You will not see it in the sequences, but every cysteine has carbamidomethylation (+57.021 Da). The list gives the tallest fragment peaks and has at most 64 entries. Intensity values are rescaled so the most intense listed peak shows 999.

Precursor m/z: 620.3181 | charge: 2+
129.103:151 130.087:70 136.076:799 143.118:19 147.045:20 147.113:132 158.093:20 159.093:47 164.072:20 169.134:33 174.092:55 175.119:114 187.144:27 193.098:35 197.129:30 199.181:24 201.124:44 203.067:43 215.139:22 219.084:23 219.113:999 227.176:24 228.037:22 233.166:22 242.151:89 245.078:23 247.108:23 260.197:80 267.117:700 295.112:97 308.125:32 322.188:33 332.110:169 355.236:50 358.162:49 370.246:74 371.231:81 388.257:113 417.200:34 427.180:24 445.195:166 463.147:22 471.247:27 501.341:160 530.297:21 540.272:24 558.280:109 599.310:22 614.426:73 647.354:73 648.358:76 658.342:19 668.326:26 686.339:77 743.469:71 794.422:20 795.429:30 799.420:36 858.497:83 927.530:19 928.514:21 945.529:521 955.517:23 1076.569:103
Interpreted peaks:
m/z 136.076: immonium Y
m/z 267.117: a2+
m/z 945.529: y8+
m/z 332.110: internal SDE
m/z 445.195: internal SDEI
m/z 501.341: y4+
m/z 129.103: y1-H2O+
m/z 147.113: y1+
m/z 388.257: y3+
m/z 1076.569: y9+
m/z 295.112: b2+
m/z 242.151: internal LQ
m/z 858.497: y7+
m/z 371.231: y3-NH3+
m/z 260.197: y2+
m/z 370.246: y3-H2O+
m/z 614.426: y5+
m/z 743.469: y6+
m/z 130.087: y1-NH3+
m/z 355.236: internal ILQ
m/z 358.162: internal DEI
m/z 203.067: internal SD
m/z 471.247: internal DEIL
m/z 199.181: internal IL-CO
m/z 227.176: internal IL
m/z 245.078: internal DE
m/z 463.147: internal MSDE
Putative peptide: YMSDEILQIK (high, 99%)
Calculated monoisotopic mass: 1238.6217 Da; Mass error: -0.0 ppm; Explained intensity: 64%; Backbone bonds with an ion: 9 of 9; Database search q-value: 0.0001; From protein: Uncharacterized protein (A0A8R2C9N6); Protein positions: 336-345; Taxon: Bombyx mori; Precursor neutral mass: 1238.622 Da

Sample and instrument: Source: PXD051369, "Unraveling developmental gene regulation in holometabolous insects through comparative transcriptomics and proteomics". The sample was prepared from Bombyx mori. Sample details: material: whole animal; time: pupa, day 3 post-pupation; stage: pupa. The digestion used trypsin. Acquired on Orbitrap Exploris 480 with HCD.